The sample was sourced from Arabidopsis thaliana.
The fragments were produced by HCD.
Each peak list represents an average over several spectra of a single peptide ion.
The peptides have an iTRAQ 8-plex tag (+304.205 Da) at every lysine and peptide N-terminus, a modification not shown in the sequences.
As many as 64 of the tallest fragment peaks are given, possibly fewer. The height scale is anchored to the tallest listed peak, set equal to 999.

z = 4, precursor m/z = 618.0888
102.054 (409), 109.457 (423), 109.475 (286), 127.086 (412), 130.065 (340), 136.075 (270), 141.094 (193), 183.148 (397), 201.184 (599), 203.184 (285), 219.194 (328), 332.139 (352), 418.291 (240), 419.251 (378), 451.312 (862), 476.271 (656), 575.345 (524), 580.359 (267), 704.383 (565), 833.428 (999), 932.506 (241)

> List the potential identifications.
NGVEEVLDLGPLSDFEK (prob. 99%)

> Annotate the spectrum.
102.05 (imm(E)), 419.25 (b1), 451.31 (y1), 476.27 (b2), 575.35 (b3), 580.36 (y2), 704.38 (b4), 833.43 (b5), 932.51 (b6)

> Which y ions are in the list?
y1 and y2.

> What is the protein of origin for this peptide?
Malate dehydrogenase 1, mitochondrial (At1g53240, Q9ZP06), residues 302 to 318 (shared; other genes: 1).

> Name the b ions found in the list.
b1, b2, b3, b4, b5 and b6.

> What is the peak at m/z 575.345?
Identity of m/z 575.345: b3 - the first 3 residues (NGV), charge 1+.